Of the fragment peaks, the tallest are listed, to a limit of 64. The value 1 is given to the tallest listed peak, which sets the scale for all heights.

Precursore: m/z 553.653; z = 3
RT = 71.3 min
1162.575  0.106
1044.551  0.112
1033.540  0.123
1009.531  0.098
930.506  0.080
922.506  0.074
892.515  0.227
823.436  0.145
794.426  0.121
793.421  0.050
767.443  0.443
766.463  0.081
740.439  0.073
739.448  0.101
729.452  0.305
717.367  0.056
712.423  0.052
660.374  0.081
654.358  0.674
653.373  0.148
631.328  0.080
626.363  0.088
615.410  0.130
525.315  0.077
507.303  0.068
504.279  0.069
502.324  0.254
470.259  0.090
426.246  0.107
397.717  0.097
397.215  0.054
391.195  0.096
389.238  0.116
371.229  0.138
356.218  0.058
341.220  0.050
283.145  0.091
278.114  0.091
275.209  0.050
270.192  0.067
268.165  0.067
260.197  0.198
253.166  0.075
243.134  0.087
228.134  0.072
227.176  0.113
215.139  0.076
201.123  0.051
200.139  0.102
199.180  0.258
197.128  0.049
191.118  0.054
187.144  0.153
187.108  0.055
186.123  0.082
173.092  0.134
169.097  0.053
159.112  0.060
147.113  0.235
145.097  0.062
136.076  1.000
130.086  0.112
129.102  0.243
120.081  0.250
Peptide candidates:
- LRPASQ[+0.9840]LYNIIEIK, probability 0.98
Modifications: deamidation on Q6 | Formula: C76H127N19O22 | Intensity explained: 69% | Bond coverage: 10 of 13 | Observed mass: 1657.937 Da | Residues the ladder does not order: L1-R2, P3-S5
Assignments: imm. Y (136.076); b6 (654.358); b7 (767.443); y6 (729.452); internal II-CO (199.180); y4 (502.324); y1-H2O (129.102); y1 (147.113); y7 (892.515); y2 (260.197); y3-H2O (371.229); y5 (615.410); y3 (389.238); internal II (227.176); y1-NH3 (130.086); b9 (1044.551); internal NI-CO (200.139); a7 (739.448); internal LYN (391.195); internal YN (278.114); internal NIIE (470.259); a6 (626.363); internal Q[+0.9840]L (243.134); b8 (930.506); b5 (525.315); internal Q[+0.9840]L-CO (215.139); b2-NH3 (253.166); internal NI (228.134); internal LYNI (504.279); b5-H2O (507.303); b2 (270.192); internal IIE (356.218); internal PA (169.097); y6-NH3 (712.423); internal NII (341.220)

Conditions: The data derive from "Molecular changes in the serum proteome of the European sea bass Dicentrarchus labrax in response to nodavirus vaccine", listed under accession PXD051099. Sample species: Dicentrarchus labrax. The sample: material: blood serum. The enzyme used for digestion was trypsin. Acquisition was done on Orbitrap Exploris 480.